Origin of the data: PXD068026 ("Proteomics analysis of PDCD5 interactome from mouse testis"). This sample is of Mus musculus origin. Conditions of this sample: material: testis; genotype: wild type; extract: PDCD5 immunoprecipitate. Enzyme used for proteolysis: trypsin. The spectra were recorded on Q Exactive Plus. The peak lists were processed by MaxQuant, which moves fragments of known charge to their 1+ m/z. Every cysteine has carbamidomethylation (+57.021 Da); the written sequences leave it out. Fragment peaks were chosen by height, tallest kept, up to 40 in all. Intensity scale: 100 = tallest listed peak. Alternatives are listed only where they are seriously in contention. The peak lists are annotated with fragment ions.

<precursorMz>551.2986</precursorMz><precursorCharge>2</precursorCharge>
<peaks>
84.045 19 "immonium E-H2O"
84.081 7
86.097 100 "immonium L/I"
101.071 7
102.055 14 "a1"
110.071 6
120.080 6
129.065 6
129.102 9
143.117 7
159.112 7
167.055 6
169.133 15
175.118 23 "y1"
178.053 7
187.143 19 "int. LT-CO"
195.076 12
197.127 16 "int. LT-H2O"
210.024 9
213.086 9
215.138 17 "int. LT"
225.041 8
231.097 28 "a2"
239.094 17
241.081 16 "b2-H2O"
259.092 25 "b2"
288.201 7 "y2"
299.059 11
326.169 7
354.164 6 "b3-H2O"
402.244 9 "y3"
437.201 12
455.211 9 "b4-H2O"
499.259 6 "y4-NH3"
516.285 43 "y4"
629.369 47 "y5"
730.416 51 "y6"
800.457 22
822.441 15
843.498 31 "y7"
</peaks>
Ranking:
1) EELTLNNIR, 0.99
Elemental formula: C46H80N14O17 | Monoisotopic mass: 1100.5826 Da | Error: +0.1 ppm | Share of listed intensity explained: 70% | Bonds covered: 7 of 8 | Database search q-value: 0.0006 | Protein match: ATP-dependent RNA helicase DDX25 (Ddx25, Q9QY15) | Location: 306-314 | Neutral mass: 1100.583 Da | Stretches of unproven order: none